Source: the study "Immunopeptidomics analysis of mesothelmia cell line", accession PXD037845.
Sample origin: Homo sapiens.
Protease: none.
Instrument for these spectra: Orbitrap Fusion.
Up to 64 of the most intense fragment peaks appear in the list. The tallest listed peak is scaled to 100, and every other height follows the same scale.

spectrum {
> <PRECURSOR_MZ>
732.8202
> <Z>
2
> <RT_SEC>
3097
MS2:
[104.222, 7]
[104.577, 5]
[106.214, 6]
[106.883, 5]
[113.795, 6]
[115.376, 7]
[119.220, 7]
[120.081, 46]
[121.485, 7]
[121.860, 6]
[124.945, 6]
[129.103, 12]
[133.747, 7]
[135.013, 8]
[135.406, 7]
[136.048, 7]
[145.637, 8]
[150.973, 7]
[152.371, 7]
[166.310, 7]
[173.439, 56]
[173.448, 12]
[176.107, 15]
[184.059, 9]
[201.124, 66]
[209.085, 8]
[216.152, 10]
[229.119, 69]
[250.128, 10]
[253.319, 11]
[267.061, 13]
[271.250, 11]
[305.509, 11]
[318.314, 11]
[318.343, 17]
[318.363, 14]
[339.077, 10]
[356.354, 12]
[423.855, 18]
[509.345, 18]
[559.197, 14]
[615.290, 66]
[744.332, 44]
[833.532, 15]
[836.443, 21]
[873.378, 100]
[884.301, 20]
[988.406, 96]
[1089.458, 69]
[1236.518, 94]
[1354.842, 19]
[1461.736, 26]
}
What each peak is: 120.081 -> immonium F | 201.124 -> a2 | 229.119 -> b2 | 615.290 -> y5 | 744.332 -> y6 | 873.378 -> y7 | 988.406 -> y8 | 1089.458 -> y9 | 1236.518 -> y10
Possible sequences:
1. VEFTDEEGYGRY 99%
Modified residues: none
Monoisotopic mass: 1463.6205 Da
Error: +3.7 ppm
Intensity explained: 56%
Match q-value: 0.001
Source protein: Splicing factor 3A subunit 3 (SF3A3, Q12874)
Species: Homo sapiens
Neutral mass: 1463.626 Da